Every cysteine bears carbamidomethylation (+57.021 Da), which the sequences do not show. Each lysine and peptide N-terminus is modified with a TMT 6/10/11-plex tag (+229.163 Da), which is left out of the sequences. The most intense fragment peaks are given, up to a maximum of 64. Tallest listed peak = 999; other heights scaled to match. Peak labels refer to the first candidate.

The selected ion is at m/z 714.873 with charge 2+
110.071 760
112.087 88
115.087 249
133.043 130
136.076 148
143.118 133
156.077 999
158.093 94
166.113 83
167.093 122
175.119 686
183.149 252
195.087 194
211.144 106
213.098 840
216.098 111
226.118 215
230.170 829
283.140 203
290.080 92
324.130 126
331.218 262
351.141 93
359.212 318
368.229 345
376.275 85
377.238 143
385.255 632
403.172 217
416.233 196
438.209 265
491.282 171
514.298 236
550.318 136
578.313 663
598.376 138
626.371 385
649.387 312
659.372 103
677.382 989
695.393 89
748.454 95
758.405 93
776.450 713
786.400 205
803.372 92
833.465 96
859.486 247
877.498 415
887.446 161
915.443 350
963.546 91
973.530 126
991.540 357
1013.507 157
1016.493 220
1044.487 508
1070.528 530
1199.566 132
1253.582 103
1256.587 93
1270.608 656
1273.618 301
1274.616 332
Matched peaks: 230.170 [whole tag] | 175.119 [y1] | 385.255 [y3] | 1070.528 [y9] | 1044.487 [b7] | 626.371 [b4] | 915.443 [b6] | 368.229 [y3-NH3] | 359.212 [b1] | 331.218 [a1] | 514.298 [y4] | 1016.493 [a7] | 786.400 [b5] | 416.233 [b2] | 887.446 [a6] | 1013.507 [y8] | 598.376 [a4] | 133.043 [imm(C(cam))] | 158.093 [y1-NH3] | 758.405 [a5] | 803.372 [y6] | 112.087 [imm(R-NH3)]
First choice: EGPLCEEPIR (0.99)
PTMs: only the fixed ones | Calculated mass: 1427.7282 Da | Protein match: 116 kDa U5 small nuclear ribonucleoprotein component (Dmel\CG4849, Q9VAX8) | Measured neutral mass: 1427.731 Da | Order not fixed by the main ion series: P3-L4, P8-I9

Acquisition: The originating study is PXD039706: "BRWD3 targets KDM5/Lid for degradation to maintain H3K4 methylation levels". In terms of species, the sample is from Drosophila melanogaster. Experimental condition: material: embryos; time: 18-24 h after egg laying; extract: anti-HA immunoprecipitation; mixed conditions: BRWD3-HA IP and Oregon-R control IP, 3 replicates each. Digest: trypsin. Fragment spectra were generated by HCD and measured on Orbitrap Fusion.